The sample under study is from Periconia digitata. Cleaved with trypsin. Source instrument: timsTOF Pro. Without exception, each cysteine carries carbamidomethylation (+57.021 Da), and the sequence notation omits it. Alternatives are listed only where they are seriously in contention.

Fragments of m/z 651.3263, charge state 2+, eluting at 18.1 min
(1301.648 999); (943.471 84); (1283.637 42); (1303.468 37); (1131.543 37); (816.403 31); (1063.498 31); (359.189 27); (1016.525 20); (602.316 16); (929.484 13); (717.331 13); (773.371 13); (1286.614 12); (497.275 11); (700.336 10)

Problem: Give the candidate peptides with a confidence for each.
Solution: {"GIDSLVDKDPDK": "very strong"}

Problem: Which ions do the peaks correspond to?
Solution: y3 359.189, y5 602.316, b7 700.336, y6 717.331, y7 816.403, y8 929.484, b9 943.471, y9 1016.525, y10 1131.543, precursor 1301.648

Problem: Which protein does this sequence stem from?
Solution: Mitochondrial glycine transporter (PDIGIT_LOCUS828, A0A9W4XGL9), residues 711 to 722.

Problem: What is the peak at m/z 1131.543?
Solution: For m/z 1131.543, the assignment is y10: the last 10 residues (DSLVDKDPDK), charge 1+.